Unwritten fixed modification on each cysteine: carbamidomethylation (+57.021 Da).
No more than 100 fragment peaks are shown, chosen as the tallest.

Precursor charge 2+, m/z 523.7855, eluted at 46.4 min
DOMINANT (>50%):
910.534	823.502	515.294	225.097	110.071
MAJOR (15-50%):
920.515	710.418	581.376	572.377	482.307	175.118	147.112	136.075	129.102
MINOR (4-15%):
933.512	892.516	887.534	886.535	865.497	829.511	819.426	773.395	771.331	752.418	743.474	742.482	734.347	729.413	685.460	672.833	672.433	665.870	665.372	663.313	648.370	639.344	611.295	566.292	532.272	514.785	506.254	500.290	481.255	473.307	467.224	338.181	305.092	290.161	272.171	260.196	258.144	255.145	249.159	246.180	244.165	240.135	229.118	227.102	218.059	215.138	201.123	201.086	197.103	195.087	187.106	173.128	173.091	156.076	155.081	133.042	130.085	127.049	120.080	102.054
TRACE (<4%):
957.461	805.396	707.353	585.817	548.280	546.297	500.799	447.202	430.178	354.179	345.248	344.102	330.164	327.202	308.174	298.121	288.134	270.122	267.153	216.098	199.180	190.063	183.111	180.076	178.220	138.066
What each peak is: 147.112: y1; 246.180: y2; 345.248: y3; 473.307: y5; 572.377: y6; 685.460: y7; 742.482: y8; 829.511: y9; 886.535: y10; 218.059: b2; 305.092: b3; 129.102: y1-H2O; 130.085: y1-NH3; 344.102: b4-H2O; 133.042: a1; 190.063: a2; 514.785: prec-H2O^2
Proposed peptide: CGSGIVGAVVK
Match confidence: 90%
Mods: only the fixed ones | Theoretical neutral mass: 1045.5590 Da | Mass error: -2.5 ppm | Protein: PDZ and LIM domain protein 3 (PDLIM3, Q53GG5) | Organism: Homo sapiens | Residues the ladder does not order: G7-A8

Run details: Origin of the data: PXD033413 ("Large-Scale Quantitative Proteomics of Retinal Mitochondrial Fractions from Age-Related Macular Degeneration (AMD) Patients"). The sample was sourced from Homo sapiens. Recorded for this sample: material: retinal pigment epithelium, organelle-enriched fraction; clinical group: early AMD (Minnesota Grading System stage 2). enzyme=trypsin. MS/MS acquired on Orbitrap Fusion Lumos.